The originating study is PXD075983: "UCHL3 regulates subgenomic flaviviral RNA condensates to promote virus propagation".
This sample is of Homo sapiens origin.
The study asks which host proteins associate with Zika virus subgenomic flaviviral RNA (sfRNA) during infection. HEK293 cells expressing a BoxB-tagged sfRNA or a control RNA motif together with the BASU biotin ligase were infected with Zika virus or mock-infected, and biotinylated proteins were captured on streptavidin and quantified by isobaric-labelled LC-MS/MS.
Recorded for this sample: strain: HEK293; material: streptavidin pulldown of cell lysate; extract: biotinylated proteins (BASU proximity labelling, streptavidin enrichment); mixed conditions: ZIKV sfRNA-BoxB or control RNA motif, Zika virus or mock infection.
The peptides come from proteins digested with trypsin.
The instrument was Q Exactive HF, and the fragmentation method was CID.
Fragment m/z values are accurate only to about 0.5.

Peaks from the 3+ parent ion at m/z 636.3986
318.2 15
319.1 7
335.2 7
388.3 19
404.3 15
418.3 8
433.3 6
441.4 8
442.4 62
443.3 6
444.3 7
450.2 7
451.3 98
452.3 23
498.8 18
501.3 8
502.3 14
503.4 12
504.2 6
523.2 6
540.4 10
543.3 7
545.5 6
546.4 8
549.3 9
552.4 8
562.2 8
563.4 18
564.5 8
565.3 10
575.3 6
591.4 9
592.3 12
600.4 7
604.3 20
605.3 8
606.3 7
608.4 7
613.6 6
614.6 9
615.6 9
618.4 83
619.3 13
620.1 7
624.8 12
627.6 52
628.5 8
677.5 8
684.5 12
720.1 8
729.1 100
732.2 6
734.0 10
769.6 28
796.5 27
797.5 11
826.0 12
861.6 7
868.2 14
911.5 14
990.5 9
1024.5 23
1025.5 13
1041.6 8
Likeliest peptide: NAAIAVLEELK[+304.2071]K[+304.2071]
How sure: high, 99%
Runners-up: n/a
Elemental formula: C74[13C]14H153N17[15N]4O24
Calculated mass: 1906.1748 Da
Mass error: -0.5 ppm
Bond coverage: 9 of 11
Source protein: Double-stranded RNA-binding protein Staufen homolog 1 (STAU1, O95793)
Measured neutral mass: 1906.174 Da
Stretches of unproven order: N1-A2, L7-E8
Labelled peaks:
318.2	b7-H2O 2+
433.3	y1-H2O
442.4	y2 2+
451.3	y1
452.3	y1 isotope
498.8	y3 2+
540.4	b6
563.4	y4 2+
684.5	y6 2+
729.1	b11 2+
734.0	y7 2+
769.6	y8 2+
826.0	y9 2+
861.6	y10 2+
911.5	b9
1024.5	b10
1025.5	b10 isotope